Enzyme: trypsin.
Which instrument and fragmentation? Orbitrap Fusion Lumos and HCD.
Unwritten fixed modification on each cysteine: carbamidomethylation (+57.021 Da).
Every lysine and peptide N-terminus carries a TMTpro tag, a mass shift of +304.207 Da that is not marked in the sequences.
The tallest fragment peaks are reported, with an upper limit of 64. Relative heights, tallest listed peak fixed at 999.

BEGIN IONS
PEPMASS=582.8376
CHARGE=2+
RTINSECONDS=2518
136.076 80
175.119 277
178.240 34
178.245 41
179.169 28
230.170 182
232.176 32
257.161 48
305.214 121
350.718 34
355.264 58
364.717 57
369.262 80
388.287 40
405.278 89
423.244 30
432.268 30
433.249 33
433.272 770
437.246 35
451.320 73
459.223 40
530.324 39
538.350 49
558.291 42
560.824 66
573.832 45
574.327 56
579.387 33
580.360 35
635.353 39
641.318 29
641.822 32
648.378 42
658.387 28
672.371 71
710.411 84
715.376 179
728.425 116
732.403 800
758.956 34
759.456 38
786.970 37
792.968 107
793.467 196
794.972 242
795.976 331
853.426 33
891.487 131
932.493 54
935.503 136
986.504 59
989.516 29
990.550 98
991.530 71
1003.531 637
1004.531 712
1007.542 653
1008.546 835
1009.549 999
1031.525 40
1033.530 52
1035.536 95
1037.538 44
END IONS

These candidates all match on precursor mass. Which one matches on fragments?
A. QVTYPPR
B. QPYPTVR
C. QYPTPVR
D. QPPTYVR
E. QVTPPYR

D - QPPTYVR. Ion matches (b and y): 4 for A, 7 for B, 5 for C, 9 for D and 4 for E.

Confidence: fairly high
Fragment matches:
175.119: y1 +R
437.246: y3 +YV
635.353: y5 +PT
732.403: y6 +P
433.272: b1 +Q
530.324: b2 +P
728.425: b4 +PT
891.487: b5 +Y
990.550: b6 +V
257.161: y2-NH3
715.376: y6-NH3
710.411: b4-H2O
405.278: a1
573.832: prec-H2O^2
574.327: prec-NH3^2
459.223: internal-PPTY
558.291: internal-PPTYV
136.076: imm(Y)
305.214: tag ion